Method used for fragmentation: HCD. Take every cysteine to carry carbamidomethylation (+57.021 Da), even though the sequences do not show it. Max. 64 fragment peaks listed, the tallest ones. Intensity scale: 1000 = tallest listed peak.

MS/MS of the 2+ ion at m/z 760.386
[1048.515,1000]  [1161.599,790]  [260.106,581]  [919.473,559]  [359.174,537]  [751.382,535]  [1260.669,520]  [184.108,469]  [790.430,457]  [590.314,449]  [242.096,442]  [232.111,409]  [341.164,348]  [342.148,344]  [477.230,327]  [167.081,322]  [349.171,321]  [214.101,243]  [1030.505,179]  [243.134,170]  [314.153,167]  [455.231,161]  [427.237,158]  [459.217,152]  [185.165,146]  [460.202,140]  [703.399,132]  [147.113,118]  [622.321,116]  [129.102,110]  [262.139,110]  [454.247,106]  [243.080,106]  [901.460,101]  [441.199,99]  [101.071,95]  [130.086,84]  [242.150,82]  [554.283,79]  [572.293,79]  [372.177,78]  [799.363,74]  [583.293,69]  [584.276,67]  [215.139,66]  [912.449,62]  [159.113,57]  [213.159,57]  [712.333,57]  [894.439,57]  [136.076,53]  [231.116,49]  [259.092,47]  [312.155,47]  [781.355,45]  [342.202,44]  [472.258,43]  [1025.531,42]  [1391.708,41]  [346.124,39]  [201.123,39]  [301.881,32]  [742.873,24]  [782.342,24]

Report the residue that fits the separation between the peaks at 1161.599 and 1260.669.
Delta = 99.070; match: valine (V) (residue mass 99.068).

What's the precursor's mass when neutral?
1518.757 Da = 2 × (m/z − 1.00728).

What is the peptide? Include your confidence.
1) QMVIEESILQSDK (99%)

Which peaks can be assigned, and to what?
101.071 [a1] | 129.102 [y1-H2O] | 130.086 [y1-NH3] | 147.113 [y1] | 185.165 [VI-CO internal] | 201.123 [SI internal] | 213.159 [VI internal] | 215.139 [IE-CO internal] | 231.116 [MV internal] | 232.111 [a2] | 242.096 [b2-H2O] | 242.150 [LQ internal] | 243.080 [b2-NH3] | 243.134 [IE internal] | 259.092 [EE internal] | 260.106 [b2] | 262.139 [y2] | 341.164 [b3-H2O] | 342.148 [b3-NH3] | 342.202 [VIE internal] | 346.124 [EES internal] | 349.171 [y3] | 359.174 [b3] | 372.177 [IEE internal] | 454.247 [b4-H2O] | 455.231 [b4-NH3] | 459.217 [y4-H2O] | 460.202 [y4-NH3] | 472.258 [b4] | 477.230 [y4] | 583.293 [b5-H2O] | 584.276 [b5-NH3] | 590.314 [y5] | 622.321 [y11-NH3++] | 703.399 [y6] | 712.333 [b6-H2O] | 751.382 [p-H2O++] | 790.430 [y7] | 799.363 [b7-H2O] | 901.460 [y8-H2O] | 912.449 [b8-H2O] | 919.473 [y8] | 1025.531 [b9-H2O] | 1030.505 [y9-H2O] | 1048.515 [y9] | 1161.599 [y10] | 1260.669 [y11] | 1391.708 [y12]

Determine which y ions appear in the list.
y1, y2, y3, y4, y5, y6, y7, y8, y9, y10, y11 and y12.